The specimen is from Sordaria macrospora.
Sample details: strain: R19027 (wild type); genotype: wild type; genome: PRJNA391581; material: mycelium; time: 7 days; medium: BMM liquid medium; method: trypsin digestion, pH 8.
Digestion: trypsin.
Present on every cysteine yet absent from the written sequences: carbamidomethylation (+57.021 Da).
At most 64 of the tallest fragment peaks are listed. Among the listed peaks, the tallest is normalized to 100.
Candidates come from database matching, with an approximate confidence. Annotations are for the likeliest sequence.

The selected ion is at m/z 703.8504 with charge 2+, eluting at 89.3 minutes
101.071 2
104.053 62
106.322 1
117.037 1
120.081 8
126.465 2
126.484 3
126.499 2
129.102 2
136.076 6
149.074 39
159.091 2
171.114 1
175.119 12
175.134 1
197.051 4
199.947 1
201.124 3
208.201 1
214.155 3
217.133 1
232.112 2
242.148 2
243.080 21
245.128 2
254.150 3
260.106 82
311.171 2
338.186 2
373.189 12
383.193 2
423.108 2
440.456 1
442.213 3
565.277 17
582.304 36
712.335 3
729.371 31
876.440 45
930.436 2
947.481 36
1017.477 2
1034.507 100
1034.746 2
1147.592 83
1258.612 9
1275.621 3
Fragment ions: y1 +R at 175.119, y2 +Y at 338.186, y4 +PF at 582.304, y5 +F at 729.371, y6 +F at 876.440, y7 +A at 947.481, y8 +S at 1034.507, y9 +L at 1147.592, b2 +MQ at 260.106, b3 +L at 373.189, y4-NH3 at 565.277, y8-NH3 at 1017.477, b2-NH3 at 243.080, b4-H2O at 442.213, a2 at 232.112, internal-LS at 201.124, internal-QL-CO at 214.155, internal-FP-CO at 217.133, internal-QL at 242.148, internal-FP at 245.128, immonium Q at 101.071, immonium M at 104.053, immonium F at 120.081, immonium Y at 136.076
Match: MQLSAFFPFYR
ID confidence: very strong
Alternative assignments: none
PTMs: none | Monoisotopic mass: 1405.6853 Da | Bond coverage: 8 of 10 | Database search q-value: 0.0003 | Source protein: alpha-glucosidase (SMACR_05780, A0A8S8ZEP9) | Protein positions: 911-921 | Precursor neutral mass: 1405.686 Da